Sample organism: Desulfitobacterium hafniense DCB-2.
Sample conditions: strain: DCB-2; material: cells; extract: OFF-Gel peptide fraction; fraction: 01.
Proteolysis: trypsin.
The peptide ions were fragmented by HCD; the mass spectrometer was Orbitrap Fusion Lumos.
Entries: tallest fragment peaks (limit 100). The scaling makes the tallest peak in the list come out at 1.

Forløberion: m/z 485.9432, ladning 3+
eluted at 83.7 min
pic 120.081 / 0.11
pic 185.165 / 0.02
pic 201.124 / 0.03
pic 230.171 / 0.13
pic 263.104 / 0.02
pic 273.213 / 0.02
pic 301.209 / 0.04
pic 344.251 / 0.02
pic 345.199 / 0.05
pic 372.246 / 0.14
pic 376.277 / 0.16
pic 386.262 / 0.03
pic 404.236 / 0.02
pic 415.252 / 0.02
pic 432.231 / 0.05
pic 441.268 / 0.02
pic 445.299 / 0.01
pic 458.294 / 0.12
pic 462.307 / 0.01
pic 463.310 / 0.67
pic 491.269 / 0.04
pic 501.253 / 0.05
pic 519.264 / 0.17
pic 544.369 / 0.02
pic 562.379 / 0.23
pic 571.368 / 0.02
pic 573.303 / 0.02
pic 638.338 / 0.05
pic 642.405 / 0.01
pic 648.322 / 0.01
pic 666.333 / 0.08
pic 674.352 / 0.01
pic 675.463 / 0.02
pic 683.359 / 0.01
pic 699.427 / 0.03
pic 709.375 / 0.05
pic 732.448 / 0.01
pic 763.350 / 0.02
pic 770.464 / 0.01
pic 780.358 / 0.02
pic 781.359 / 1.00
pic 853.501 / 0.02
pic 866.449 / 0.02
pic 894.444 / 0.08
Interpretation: (tmt)-DSSFDIVSK(tmt)
Estimated probability: 99%
Modified residues: a TMT 6/10/11-plex tag on the N-terminus and a TMT 6/10/11-plex tag on K9 | Monoisotopic mass: 1454.8023 Da | Matched intensity: 82% | Cleavages seen: 8 of 8 | Source protein: Nucleotide-binding protein Dhaf_3127 (Dhaf_3127, B8G089) | Position in protein: 4-12 | Species: Desulfitobacterium hafniense | Precursor neutral mass: 1454.808 Da
Peaks accounted for:
m/z 376.277: y1
m/z 463.310: y2
m/z 562.379: y3
m/z 675.463: y4
m/z 345.199: b1
m/z 432.231: b2
m/z 519.264: b3
m/z 666.333: b4
m/z 781.359: b5
m/z 894.444: b6
m/z 445.299: y2-H2O
m/z 544.369: y3-H2O
m/z 501.253: b3-H2O
m/z 648.322: b4-H2O
m/z 763.350: b5-H2O
m/z 404.236: a2
m/z 491.269: a3
m/z 638.338: a4
m/z 866.449: a6
m/z 263.104: int FD
m/z 120.081: immonium F
m/z 230.171: whole tag